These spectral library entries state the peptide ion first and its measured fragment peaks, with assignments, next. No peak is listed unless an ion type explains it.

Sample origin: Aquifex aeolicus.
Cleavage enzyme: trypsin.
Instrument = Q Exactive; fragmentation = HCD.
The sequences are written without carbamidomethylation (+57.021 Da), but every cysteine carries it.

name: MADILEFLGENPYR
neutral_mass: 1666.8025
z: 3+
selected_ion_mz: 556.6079
msms:
  171.112: 7  # internal LG
  175.090: 5  # a2
  175.119: 15  # y1
  201.123: 8  # internal DI-CO
  227.176: 6  # internal IL
  229.118: 7  # internal DI
  243.135: 8  # internal LE
  300.156: 8  # internal ADI
  318.112: 13  # b3
  390.200: 6  # internal LEF
  403.201: 6  # a4
  431.196: 9  # b4
  435.234: 23  # y3
  544.283: 6  # b5
  549.278: 29  # y4
  673.322: 10  # b6
  678.317: 11  # y5
  735.340: 100  # y6
  760.382: 18  # y13-NH3(2+)
  820.395: 8  # b7
  848.425: 21  # y7
  995.492: 8  # y8
Assignment confidence: 99%

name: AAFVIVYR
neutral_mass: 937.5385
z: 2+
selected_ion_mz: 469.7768
msms:
  175.119: 12  # y1
  185.165: 4  # internal VI-CO
  213.160: 3  # internal VI
  219.149: 31  # internal FV-CO
  247.144: 10  # internal FV
  290.150: 24  # b3
  321.155: 9  # y2-NH3
  338.182: 8  # y2
  361.225: 4  # a4
  389.218: 3  # b4
  420.223: 3  # y3-NH3
  437.250: 29  # y3
  550.334: 100  # y4
  649.403: 55  # y5
  796.471: 34  # y6
  867.511: 5  # y7
Assignment confidence: 99%

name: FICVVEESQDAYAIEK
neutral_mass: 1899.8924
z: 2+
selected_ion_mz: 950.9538
msms:
  233.164: 40  # a2
  261.159: 34  # b2
  359.175: 34  # internal CVV
  389.240: 26  # y3
  421.189: 100  # b3
  460.280: 39  # y4
  520.253: 24  # b4
  694.374: 25  # y6
  937.472: 25  # y8
  1024.490: 45  # y9
  1153.532: 42  # y10
  1282.584: 77  # y11
  1381.642: 53  # y12
  1382.643: 65  # y12 M+1
  1480.721: 31  # y13
Assignment confidence: 99%

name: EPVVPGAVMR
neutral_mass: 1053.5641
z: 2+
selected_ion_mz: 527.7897
msms:
  169.133: 2  # internal PV-CO
  175.119: 4  # y1
  197.128: 3  # internal PV
  199.108: 2  # a2
  209.092: 4  # b2-H2O
  226.118: 2  # internal PGA
  227.102: 1  # b2
  296.196: 1  # internal PVV
  308.160: 5  # b3-H2O
  315.673: 16  # y6(2+)
  325.187: 2  # internal VPGA
  326.169: 3  # b3
  365.207: 1  # y7(2+)
  405.225: 1  # y3
  407.228: 2  # b4-H2O
  425.240: 2  # b4
  476.265: 2  # y4
  533.286: 6  # y5
  613.315: 3  # y6-NH3
  630.339: 100  # y6
  729.407: 9  # y7
  828.475: 6  # y8
Assignment confidence: 99%